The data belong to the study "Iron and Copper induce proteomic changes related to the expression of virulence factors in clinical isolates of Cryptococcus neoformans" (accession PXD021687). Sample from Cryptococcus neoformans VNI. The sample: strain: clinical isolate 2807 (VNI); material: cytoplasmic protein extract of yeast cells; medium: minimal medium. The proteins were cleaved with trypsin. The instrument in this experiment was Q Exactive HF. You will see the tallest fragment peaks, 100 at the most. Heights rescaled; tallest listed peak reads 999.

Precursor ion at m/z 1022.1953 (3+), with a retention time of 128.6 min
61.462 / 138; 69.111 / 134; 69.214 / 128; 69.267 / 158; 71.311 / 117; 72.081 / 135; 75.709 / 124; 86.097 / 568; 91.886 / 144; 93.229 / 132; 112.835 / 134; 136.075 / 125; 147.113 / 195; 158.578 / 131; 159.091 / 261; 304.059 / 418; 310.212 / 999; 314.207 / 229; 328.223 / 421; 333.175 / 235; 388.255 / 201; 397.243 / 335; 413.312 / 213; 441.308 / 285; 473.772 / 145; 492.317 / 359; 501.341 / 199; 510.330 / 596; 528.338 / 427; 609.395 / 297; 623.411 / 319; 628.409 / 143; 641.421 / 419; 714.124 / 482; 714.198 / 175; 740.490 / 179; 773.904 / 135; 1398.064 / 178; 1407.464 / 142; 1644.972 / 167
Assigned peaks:
147.113: y1
333.175: y3
328.223: b3
441.308: b4
528.338: b5
641.421: b6
740.490: b7
158.578: y3-NH3^2+
310.212: b3-H2O
510.330: b5-H2O
623.411: b6-H2O
413.312: a4
314.207: internal LLS
72.081: Imm-V
86.097: Imm-L/I
Match: LTLLSLVEGTPFNAGAVAHPAM(+15.99)IAPEDGEK (prob. 0.60)
Measured neutral mass: 3063.564 Da